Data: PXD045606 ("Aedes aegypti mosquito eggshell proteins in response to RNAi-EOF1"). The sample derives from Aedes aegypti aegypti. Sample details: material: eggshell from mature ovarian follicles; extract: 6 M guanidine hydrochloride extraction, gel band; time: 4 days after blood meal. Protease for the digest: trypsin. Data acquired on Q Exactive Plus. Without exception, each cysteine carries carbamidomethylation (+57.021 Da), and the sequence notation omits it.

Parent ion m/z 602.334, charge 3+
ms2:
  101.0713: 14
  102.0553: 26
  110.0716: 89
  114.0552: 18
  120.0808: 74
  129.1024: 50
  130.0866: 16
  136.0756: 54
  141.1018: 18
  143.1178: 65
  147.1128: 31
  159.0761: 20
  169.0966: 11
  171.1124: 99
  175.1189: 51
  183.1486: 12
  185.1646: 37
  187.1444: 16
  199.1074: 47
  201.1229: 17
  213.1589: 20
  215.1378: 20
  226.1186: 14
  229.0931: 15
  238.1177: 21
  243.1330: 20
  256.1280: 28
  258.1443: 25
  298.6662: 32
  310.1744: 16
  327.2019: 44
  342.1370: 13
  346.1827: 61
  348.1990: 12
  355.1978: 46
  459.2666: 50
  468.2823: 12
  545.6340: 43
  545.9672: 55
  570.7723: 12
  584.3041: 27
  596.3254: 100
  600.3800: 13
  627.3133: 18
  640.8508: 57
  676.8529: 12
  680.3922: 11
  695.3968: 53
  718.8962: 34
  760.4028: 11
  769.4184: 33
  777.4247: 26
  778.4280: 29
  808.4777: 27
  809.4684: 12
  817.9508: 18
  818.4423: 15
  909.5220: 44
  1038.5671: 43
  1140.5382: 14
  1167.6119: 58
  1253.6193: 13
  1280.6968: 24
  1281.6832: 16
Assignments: 175.1189 (y1) | 346.1827 (y3) | 459.2666 (y4) | 596.3254 (y5) | 298.6662 (y5²⁺) | 695.3968 (y6) | 348.1990 (y6²⁺) | 808.4777 (y7) | 909.5220 (y8) | 1038.5671 (y9) | 1167.6119 (y10) | 584.3041 (y10²⁺) | 1280.6968 (y11) | 640.8508 (y11²⁺) | 718.8962 (y13²⁺) | 769.4184 (y14²⁺) | 817.9508 (y15²⁺) | 545.6340 (y15³⁺) | 171.1124 (b2) | 143.1178 (a2) | 141.1018 (internal AP-CO) | 159.0761 (internal TG) | 169.0966 (internal AP) | 185.1646 (internal VI-CO) | 187.1444 (internal TL-CO) | 199.1074 (internal PT) | 213.1589 (internal VI) | 215.1378 (internal TL) | 238.1177 (internal PTG-H2O) | 243.1330 (internal IE) | 256.1280 (internal PTG) | 258.1443 (internal TGV) | 355.1978 (internal PTGV) | 468.2823 (internal PTGVI) | 102.0553 (immonium E) | 110.0716 (immonium H) | 545.9672 (y15³⁺ iso1)
Possible peptides:
1. VAPTGVIEETLVHIGNR, probability 0.99
Modifications: none
Theoretical neutral mass: 1803.9843 Da
Bond coverage: 13 of 16
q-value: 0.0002
Precursor neutral mass: 1803.980 Da
Residues whose order the peaks leave open: V1-A2, G5-V6, G15-N16